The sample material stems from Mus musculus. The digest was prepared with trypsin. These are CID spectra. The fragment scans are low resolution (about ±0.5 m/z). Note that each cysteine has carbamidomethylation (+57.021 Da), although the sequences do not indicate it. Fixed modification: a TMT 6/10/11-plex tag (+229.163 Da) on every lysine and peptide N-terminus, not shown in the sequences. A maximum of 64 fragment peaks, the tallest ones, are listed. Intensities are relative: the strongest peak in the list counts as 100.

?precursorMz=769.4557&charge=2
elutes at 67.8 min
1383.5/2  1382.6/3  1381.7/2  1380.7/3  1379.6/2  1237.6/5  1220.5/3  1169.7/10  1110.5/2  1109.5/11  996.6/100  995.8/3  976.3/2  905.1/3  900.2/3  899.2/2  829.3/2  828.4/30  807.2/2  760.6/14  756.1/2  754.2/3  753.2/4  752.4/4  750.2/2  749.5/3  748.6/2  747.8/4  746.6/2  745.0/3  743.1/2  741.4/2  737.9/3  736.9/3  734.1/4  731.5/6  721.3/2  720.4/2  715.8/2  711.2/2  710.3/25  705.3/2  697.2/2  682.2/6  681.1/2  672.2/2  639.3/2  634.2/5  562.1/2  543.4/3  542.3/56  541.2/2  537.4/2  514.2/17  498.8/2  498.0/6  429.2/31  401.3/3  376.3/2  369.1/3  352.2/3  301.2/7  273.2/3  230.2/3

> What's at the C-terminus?
Arginine, symbol R.

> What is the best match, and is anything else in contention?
{"AQLPAPPPPAPPR": "high"}

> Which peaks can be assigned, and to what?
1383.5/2 [unknown]  1382.6/3 [unknown]  1381.7/2 [unknown]  1380.7/3 [unknown]  1379.6/2 [unknown]  1237.6/5 [y12]  1220.5/3 [y12-NH3]  1169.7/10 [b10]  1110.5/2 [y11 isotope]  1109.5/11 [y11]  996.6/100 [y10]  995.8/3 [unknown]  976.3/2 [unknown]  905.1/3 [unknown]  900.2/3 [unknown]  899.2/2 [unknown]  829.3/2 [y8 isotope]  828.4/30 [y8]  807.2/2 [unknown]  760.6/14 [parent-H2O++]  756.1/2 [unknown]  754.2/3 [unknown]  753.2/4 [unknown]  752.4/4 [unknown]  750.2/2 [unknown]  749.5/3 [unknown]  748.6/2 [unknown]  747.8/4 [unknown]  746.6/2 [unknown]  745.0/3 [unknown]  743.1/2 [unknown]  741.4/2 [unknown]  737.9/3 [unknown]  736.9/3 [unknown]  734.1/4 [unknown]  731.5/6 [y7]  721.3/2 [unknown]  720.4/2 [unknown]  715.8/2 [unknown]  711.2/2 [b5 isotope]  710.3/25 [b5]  705.3/2 [unknown]  697.2/2 [unknown]  682.2/6 [unknown]  681.1/2 [unknown]  672.2/2 [unknown]  639.3/2 [b4]  634.2/5 [y6]  562.1/2 [unknown]  543.4/3 [b3 isotope]  542.3/56 [b3]  541.2/2 [unknown]  537.4/2 [unknown]  514.2/17 [a3]  498.8/2 [unknown]  498.0/6 [unknown]  429.2/31 [b2]  401.3/3 [a2]  376.3/2 [unknown]  369.1/3 [y3]  352.2/3 [unknown]  301.2/7 [b1]  273.2/3 [a1]  230.2/3 [unknown]

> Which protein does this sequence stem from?
Protein FAM171A2 (Fam171a2, A2A699), residues 707 to 719.

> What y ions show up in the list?
y3, y6, y7, y8, y10, y11 and y12.

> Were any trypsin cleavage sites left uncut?
None.

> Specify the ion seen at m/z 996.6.
The ion at m/z 996.6 is y10, corresponding to the last 10 residues (PAPPPPAPPR), charge 1+.